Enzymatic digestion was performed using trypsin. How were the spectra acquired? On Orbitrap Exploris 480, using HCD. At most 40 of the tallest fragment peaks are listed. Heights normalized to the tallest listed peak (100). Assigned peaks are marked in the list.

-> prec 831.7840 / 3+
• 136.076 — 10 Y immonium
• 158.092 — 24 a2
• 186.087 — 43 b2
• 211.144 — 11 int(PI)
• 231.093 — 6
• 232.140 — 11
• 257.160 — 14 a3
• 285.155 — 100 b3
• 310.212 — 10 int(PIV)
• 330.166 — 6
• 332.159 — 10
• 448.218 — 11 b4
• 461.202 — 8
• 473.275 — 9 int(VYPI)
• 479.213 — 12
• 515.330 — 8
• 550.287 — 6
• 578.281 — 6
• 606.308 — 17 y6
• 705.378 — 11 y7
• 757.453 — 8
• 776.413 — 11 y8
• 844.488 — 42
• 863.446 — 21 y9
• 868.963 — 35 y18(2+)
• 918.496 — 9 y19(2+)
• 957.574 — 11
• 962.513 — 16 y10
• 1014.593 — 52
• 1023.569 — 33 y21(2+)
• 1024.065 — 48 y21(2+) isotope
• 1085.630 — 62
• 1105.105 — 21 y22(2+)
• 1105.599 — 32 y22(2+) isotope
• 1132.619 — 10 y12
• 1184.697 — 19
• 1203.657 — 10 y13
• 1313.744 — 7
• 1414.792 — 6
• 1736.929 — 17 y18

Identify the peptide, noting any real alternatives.
#1 NAVYPIVPGHEIAGIVSAVGSDVTK [very strong]
Probable second peptide in the scan: FTTEVAGISELGLIGR/2 at m/z 831.96, with 232.140 [y2], 479.213 [b4], 515.330 [y5], 578.281 [b5], 757.453 [y7], 844.488 [y8], 957.574 [y9], 1014.593 [y10], 1085.630 [y11], 1184.697 [y12], 1313.744 [y13], 1414.792 [y14]